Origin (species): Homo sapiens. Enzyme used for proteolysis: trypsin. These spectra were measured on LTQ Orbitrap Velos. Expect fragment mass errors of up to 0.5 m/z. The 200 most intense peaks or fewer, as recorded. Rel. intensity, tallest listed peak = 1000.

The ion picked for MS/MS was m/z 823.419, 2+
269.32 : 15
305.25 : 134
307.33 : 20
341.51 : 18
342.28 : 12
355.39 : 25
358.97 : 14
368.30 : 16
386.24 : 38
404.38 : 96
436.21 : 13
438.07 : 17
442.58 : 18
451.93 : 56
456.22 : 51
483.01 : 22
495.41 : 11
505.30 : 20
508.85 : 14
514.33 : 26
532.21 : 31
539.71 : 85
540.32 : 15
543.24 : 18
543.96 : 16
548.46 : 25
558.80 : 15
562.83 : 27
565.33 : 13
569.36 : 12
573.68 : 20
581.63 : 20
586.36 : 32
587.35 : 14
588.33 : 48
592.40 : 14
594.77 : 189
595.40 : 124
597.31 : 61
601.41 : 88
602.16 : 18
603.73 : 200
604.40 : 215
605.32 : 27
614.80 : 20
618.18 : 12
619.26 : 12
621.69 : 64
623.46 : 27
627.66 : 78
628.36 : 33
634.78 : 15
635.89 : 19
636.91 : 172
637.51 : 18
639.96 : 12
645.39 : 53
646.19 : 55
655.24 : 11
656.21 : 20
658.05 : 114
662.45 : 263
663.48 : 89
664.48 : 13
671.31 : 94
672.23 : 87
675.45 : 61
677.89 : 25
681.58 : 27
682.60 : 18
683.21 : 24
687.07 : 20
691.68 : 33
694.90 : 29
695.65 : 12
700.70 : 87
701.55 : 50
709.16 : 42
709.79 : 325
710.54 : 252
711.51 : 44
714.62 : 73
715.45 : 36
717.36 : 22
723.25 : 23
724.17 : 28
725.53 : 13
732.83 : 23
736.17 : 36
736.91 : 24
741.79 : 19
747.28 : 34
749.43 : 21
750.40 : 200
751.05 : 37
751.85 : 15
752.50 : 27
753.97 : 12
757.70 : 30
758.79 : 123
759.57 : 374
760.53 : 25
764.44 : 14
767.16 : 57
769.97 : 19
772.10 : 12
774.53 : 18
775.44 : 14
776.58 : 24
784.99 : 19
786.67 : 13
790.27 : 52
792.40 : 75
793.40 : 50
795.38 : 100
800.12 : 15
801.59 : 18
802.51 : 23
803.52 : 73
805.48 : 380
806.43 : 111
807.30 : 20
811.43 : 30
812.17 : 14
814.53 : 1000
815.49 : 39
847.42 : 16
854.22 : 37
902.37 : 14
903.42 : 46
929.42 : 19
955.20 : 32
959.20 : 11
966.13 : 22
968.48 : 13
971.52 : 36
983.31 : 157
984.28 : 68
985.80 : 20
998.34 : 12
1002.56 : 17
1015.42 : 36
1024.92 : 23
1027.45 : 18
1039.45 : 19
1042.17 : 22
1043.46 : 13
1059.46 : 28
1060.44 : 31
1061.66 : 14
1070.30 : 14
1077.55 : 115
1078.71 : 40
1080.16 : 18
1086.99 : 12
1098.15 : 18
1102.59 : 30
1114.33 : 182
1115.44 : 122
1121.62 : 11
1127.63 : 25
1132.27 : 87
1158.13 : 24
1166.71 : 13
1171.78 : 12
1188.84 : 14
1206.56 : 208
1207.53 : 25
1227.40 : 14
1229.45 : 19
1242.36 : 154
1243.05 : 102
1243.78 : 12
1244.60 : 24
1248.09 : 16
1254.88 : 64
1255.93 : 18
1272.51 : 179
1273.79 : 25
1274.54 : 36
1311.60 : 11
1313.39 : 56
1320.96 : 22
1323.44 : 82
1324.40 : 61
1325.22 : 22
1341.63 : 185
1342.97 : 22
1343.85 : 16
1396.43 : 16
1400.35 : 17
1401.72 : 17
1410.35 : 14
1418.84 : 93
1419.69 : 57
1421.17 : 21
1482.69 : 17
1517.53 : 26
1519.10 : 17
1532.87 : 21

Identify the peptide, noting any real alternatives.
- INPDEREEMKVSAK	very strong, 99%

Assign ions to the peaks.
y3 305.25 | y4-H2O 386.24 | y4 404.38 | y5-H2O 514.33 | y5 532.21 | y9++ 539.71 | y10-H2O++ 594.77 | y10++ 603.73 | y6-H2O 645.39 | b11++ 671.31 | y12++ 709.79 | b13++ 750.40 | y7 792.40 | y7 iso1 793.40 | precursor-H2O++ 814.53 | b7 854.22 | y8-H2O 903.42 | b8 983.31 | b8 iso1 984.28 | y9-H2O 1059.46 | y9 1077.55 | y9 iso1 1078.71 | b9 1114.33 | b9 iso1 1115.44 | y10 1206.56 | y10 iso1 1207.53 | b10 1242.36 | b11 1341.63 | y12 1418.84 | y12 iso1 1419.69

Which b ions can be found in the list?
b7, b8, b9, b10, b11 and b13.

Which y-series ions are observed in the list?
y3, y4, y5, y7, y9, y10 and y12.

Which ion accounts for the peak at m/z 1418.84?
m/z 1418.84 is labelled y12, which refers to the last 12 residues (PDEREEMKVSAK), charge 1+.

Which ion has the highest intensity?
That peak, m/z 814.53, is precursor-H2O++: the whole peptide after loss of water.